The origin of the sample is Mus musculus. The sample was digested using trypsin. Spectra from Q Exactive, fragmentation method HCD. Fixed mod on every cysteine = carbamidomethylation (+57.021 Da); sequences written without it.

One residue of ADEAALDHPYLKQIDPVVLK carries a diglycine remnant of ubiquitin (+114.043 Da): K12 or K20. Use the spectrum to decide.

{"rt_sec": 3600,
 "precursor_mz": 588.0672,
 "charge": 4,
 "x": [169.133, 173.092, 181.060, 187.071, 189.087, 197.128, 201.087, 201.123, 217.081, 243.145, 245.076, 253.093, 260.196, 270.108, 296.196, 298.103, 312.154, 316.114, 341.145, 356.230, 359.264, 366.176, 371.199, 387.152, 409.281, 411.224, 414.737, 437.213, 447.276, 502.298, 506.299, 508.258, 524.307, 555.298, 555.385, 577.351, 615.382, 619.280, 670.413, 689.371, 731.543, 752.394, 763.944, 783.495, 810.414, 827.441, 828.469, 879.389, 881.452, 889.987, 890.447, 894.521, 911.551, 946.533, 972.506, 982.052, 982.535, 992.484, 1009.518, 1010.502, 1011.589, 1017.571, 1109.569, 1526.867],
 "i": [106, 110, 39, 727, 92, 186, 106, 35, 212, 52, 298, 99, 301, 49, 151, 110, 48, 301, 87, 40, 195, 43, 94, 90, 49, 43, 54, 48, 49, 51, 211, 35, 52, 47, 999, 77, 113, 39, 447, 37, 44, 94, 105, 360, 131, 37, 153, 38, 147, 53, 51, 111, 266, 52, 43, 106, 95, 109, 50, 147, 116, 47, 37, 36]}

When tested against y5+ at 555.385, y6+ at 670.413 and y7+ at 783.495, the placement at K12 holds and the placement at K20 does not. The modification lies on K12, hence ADEAALDHPYLK[+114.0429]QIDPVVLK.

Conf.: very high
Matched peaks: 169.133 -> internal-PV-CO | 173.092 -> internal-EA-CO | 187.071 -> b2+ | 197.128 -> internal-PV | 201.087 -> internal-EA | 217.081 -> internal-DE-CO | 245.076 -> internal-DE | 253.093 -> internal-DH | 260.196 -> y2+ | 296.196 -> internal-PVV | 298.103 -> b3-H2O+ | 312.154 -> internal-DPV | 316.114 -> b3+ | 356.230 -> internal-LK[+114.0429] | 359.264 -> y3+ | 366.176 -> internal-LDH | 387.152 -> b4+ | 409.281 -> internal-PVVL | 411.224 -> internal-DPVV | 437.213 -> internal-ALDH | 447.276 -> y8-H2O++ | 555.385 -> y5+ | 577.351 -> y9++ | 670.413 -> y6+ | 763.944 -> y12++ | 783.495 -> y7+ | 889.987 -> y14++ | 894.521 -> y8-NH3+ | 911.551 -> y8+ | 946.533 -> y15++ | 982.052 -> y16++ | 1017.571 -> y17++